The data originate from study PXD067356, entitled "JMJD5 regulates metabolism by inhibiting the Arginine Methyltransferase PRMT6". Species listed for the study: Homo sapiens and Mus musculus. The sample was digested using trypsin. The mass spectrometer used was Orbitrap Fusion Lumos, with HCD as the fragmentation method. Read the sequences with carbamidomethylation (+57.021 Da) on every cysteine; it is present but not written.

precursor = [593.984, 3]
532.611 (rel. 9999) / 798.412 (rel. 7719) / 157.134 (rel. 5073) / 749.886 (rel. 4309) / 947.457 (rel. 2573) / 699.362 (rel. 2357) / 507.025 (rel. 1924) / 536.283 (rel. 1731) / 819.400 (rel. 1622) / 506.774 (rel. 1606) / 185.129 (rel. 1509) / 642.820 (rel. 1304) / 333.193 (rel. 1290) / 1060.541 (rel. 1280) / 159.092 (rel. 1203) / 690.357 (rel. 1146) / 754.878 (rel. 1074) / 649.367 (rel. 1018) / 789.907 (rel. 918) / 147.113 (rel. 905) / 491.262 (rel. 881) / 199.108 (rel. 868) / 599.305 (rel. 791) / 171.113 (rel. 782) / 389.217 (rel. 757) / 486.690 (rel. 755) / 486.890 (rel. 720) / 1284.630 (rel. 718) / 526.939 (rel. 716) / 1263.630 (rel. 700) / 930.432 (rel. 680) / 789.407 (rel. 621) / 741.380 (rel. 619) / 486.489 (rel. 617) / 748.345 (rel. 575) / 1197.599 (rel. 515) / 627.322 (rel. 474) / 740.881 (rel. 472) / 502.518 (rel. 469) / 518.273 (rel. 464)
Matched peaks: 147.11 (y1 +K), 333.19 (y2 +W), 491.26 (y4 +SA), 690.36 (y6 +AQ), 819.40 (y7 +E), 947.46 (y8 +Q), 1060.54 (y9 +I), 1197.60 (y10 +H), 599.31 (y10²⁺), 1284.63 (y11 +S), 642.82 (y11²⁺), 699.36 (y12²⁺ +L), 749.89 (y13²⁺ +T), 798.41 (y14²⁺ +P), 532.61 (y14³⁺), 185.13 (b2 +AL), 930.43 (y8-NH3), 740.88 (y13-H2O²⁺), 741.38 (y13-NH3²⁺), 789.41 (y14-H2O²⁺), 789.91 (y14-NH3²⁺), 157.13 (a2), 171.11 (int PT-CO), 199.11 (int PT), 536.28 (int PTLSH), 649.37 (int PTLSHI), 159.09 (immonium W)
Peptide call: ALPTLSHIQEAQSAWK
Match confidence: 0.99
Modifications: none; Elemental formula: C80H126N22O24; Intensity explained: 83%; Bonds covered: 12 of 15; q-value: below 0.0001; From protein: Probable splicing factor YJU2B (YJU2B, P13994); Position in protein: 162-177; Species: Homo sapiens; Observed mass: 1778.930 Da